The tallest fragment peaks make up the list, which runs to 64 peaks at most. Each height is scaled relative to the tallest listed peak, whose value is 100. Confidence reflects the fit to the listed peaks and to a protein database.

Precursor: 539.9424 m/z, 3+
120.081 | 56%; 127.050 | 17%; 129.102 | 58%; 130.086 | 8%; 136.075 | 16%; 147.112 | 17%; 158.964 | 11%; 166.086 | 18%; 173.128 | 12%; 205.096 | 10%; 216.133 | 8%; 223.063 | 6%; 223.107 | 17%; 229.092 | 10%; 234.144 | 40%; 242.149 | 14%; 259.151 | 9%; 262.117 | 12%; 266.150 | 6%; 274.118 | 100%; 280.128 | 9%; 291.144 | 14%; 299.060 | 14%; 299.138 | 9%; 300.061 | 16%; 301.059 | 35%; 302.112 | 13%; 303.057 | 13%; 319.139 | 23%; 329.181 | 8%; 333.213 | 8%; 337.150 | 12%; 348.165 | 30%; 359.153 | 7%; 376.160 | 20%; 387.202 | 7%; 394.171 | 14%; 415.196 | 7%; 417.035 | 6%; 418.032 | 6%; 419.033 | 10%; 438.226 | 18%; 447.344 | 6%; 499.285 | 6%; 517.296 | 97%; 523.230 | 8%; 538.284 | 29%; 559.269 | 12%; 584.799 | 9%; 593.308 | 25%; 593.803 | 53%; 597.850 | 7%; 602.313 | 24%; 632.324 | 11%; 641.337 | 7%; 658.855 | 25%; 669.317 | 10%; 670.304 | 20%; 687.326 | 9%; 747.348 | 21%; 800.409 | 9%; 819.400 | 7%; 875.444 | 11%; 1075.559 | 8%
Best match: N[-17.0265]GFIQSLKDDPSVSK 70%
Explained peaks:
mz,ion
274.118,a3
517.296,y5
129.102,y1-H2O
120.081,F immonium
593.803,y11-NH3^2
234.144,y2
538.284,y10^2
658.855,y12^2
593.308,y11-H2O^2
602.313,y11^2
747.348,y7
438.226,y8^2
147.112,y1
127.050,a2
242.149,int IQ
302.112,b3
875.444,y8
632.324,y6
205.096,int GF
259.151,y5^2
130.086,y1-NH3
329.181,int IQS
333.213,y3
216.133,y2-H2O
1075.559,y10
415.196,b4
359.153,int KDD
387.202,a4
499.285,y5-H2O

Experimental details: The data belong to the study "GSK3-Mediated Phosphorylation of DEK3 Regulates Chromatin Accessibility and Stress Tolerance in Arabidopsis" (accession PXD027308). Sample: Arabidopsis thaliana. Sample details: material: seedling nuclei; time: 10 days old; genotype: DEK3-GFP wild type; treatment: GFP immunoprecipitation; extract: anti-GFP pull-down of cross-linked nuclear extract. The proteins underwent trypsin digestion. These are HCD spectra acquired on Q Exactive.